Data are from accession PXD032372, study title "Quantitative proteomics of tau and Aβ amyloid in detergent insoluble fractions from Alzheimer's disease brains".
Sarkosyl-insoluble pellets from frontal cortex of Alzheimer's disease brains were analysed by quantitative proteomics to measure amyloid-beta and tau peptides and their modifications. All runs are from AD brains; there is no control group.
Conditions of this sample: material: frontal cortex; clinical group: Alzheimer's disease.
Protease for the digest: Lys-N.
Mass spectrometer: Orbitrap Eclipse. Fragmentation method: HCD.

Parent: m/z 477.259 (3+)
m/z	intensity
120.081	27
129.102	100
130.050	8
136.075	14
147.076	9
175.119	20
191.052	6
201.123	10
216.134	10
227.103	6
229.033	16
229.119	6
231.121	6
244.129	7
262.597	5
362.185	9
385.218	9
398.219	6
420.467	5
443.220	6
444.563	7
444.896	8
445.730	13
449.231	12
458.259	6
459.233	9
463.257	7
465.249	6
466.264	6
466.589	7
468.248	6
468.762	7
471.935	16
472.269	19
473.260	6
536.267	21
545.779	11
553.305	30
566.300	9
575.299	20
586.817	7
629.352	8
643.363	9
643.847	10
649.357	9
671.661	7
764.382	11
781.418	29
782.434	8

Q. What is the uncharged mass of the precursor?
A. Mass (neutral) 1428.755 Da, computed as (m/z − 1.00728) × 3.

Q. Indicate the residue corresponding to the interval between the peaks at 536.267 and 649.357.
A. Between the peaks lies a gap of 113.090, matching leucine or isoleucine (L/I), for which the residue mass is 113.084.

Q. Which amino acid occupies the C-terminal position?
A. Glutamine, i.e. Q.

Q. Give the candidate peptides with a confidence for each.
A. KAQGPAIDLSSSKQ
Confidence: 99%
Other candidates: nothing close

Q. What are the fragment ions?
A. y1-NH3 130.050; y1 147.076; b4 385.218; y4 449.231; b5-NH3 465.249; y5 536.267; b6 553.305; y6 649.357; y7 764.382; b8 781.418

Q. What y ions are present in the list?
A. y1, y4, y5, y6 and y7.

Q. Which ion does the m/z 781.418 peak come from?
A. The signal at m/z 781.418 corresponds to b8, namely the first 8 residues (KAQGPAID), charge 1+.

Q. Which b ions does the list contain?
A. b4, b6 and b8.

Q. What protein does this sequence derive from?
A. Formin-like protein 2 (FMNL2, Q96PY5), residues 668 to 681.